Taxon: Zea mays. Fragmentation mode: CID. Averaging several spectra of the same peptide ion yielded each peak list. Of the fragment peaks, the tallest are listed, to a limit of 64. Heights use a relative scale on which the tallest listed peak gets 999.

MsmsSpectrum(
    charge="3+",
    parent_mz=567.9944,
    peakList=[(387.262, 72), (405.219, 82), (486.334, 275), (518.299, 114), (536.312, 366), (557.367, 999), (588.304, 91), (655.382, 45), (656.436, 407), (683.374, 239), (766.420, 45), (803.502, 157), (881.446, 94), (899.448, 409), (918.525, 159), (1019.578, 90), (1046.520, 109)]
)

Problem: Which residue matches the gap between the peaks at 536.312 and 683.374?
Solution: The peaks are 147.062 apart, matching phenylalanine (F) with residue mass 147.068.

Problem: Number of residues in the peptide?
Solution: 15 amino acid residues.

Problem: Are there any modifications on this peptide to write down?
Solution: No, none to report.

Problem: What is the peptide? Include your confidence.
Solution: HALTLFTDFVAVLVR
Confidence: 0.99

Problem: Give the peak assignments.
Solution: 387.262 y3, 405.219 b4-H2O, 486.334 y4, 518.299 b5-H2O, 536.312 b5, 557.367 y5, 655.382 a6, 656.436 y6, 683.374 b6, 766.420 b7-H2O, 803.502 y7, 881.446 b8-H2O, 899.448 b8, 918.525 y8, 1019.578 y9, 1046.520 b9

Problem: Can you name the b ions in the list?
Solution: b5, b6, b8 and b9.